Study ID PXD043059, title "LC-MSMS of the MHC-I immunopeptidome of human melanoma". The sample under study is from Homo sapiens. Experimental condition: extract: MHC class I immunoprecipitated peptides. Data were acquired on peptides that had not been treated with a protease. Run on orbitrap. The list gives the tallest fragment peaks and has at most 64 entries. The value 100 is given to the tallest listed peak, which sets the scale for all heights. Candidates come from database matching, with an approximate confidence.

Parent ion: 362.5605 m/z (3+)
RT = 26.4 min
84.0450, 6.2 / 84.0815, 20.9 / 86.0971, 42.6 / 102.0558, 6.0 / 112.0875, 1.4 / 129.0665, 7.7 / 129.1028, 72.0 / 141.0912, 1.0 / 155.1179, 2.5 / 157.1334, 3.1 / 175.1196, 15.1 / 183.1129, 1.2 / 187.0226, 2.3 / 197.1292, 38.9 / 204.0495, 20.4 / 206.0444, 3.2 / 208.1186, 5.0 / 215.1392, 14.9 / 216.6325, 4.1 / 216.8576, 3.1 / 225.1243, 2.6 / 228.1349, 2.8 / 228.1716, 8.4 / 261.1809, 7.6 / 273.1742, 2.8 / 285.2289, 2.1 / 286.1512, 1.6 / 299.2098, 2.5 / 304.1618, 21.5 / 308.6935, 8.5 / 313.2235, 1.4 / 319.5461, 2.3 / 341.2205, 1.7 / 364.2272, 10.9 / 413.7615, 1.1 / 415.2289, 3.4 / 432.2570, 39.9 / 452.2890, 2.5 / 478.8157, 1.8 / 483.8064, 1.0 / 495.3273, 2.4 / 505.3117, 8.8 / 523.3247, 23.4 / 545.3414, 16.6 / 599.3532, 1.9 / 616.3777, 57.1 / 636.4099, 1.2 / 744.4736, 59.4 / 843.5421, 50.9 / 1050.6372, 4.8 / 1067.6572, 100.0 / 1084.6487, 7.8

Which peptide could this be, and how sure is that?
EIVKAIKER, probability 0.99

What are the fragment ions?
84.0450,Imm-E-18
84.0815,Imm-K-17
86.0971,Imm-L/I
102.0558,a(1)
112.0875,Imm-R-17
175.1196,y(1)
208.1186,y(3)-17^2
215.1392,a(2)
216.6325,y(3)^2
225.1243,b(2)-18
228.1716,VK internal
273.1742,y(4)^2
286.1512,y(2)-18
299.2098,VKA internal
304.1618,y(2)
308.6935,y(5)^2
313.2235,KAI internal
319.5461,y(8)^3
364.2272,y(6)-17^2
413.7615,y(7)-17^2
415.2289,y(3)-17
432.2570,y(3)
452.2890,b(4)-18
478.8157,y(8)^2
523.3247,b(5)-18
545.3414,y(4)
599.3532,y(5)-17
616.3777,y(5)
636.4099,b(6)-18
744.4736,y(6)
843.5421,y(7)